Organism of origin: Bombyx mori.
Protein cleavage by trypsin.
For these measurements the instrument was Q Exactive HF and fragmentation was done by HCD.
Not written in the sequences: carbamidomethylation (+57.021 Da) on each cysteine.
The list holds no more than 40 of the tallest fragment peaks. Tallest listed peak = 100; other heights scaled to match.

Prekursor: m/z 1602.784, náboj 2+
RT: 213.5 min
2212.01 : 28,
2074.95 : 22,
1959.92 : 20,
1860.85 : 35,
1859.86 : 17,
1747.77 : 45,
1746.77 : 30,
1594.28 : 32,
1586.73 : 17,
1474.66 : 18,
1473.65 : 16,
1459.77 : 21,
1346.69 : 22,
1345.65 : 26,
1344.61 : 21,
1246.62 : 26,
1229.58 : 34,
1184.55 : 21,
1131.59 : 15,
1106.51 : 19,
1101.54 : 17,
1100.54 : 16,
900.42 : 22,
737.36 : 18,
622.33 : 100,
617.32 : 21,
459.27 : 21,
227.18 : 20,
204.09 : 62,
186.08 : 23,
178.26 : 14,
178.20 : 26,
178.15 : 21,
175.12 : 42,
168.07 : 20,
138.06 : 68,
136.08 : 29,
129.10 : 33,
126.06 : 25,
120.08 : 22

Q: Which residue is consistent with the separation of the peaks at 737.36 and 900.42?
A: gap=163.06; residue=tyrosine (Y); residue mass=163.06

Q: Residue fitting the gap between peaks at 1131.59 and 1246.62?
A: The residue matching the gap of 115.03 is aspartate (D), residue mass 115.03.

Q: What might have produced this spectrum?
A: LLFSYVDGVHDVICLEDESIYDYGGAVR
Certainty: 0.99
Other candidates: none

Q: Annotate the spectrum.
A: 175.12 (y1+), 459.27 (y5+), 622.33 (y6+), 737.36 (y7+), 900.42 (y8+), 1100.54 (y10+), 1229.58 (y11+), 1344.61 (y12+), 1473.65 (y13+), 1586.73 (y14+), 1746.77 (y15+), 1859.86 (y16+), 227.18 (b2+), 1131.59 (b10+), 1246.62 (b11+), 120.08 (imm(F)), 136.08 (imm(Y)), 1101.54 (y10+ 13C), 1474.66 (y13+ 13C), 1747.77 (y15+ 13C), 1860.85 (y16+ 13C)

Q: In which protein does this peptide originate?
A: CHK kinase-like domain-containing protein (101744771, A0A8R2DNN7), residues 135 to 162.

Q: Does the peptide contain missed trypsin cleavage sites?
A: There are none.

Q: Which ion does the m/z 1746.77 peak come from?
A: Peak at m/z 1746.77, assigned y15+: the last 15 residues (CLEDESIYDYGGAVR), charge 1+.